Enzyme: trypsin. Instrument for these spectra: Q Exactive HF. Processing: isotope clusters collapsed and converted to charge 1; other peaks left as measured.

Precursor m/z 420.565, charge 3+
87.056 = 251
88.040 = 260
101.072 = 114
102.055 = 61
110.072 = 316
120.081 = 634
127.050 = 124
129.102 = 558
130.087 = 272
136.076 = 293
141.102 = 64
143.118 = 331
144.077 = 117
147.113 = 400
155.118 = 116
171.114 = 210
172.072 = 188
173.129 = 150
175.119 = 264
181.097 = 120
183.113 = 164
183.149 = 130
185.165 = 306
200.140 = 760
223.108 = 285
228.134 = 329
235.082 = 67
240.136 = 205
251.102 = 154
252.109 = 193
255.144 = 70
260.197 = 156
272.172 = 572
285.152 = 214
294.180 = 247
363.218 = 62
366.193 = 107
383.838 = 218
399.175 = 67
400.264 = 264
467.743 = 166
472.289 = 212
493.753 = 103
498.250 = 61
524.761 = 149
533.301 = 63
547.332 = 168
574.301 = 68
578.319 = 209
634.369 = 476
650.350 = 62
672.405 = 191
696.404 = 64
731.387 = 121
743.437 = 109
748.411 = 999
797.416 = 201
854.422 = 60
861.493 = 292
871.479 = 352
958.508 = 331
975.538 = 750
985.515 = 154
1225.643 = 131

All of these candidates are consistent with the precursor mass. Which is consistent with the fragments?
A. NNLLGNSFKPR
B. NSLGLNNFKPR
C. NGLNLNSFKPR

Select C (NGLNLNSFKPR).

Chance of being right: 99%
Annotation:
175.119  y1
272.172  y2
400.264  y3
547.332  y4
634.369  y5
748.411  y6
861.493  y7
975.538  y8
172.072  b2
285.152  b3
255.144  y2-NH3
731.387  y6-NH3
366.193  y6-NH3++
958.508  y8-NH3
87.056  a1
144.077  a2
120.081  Imm-F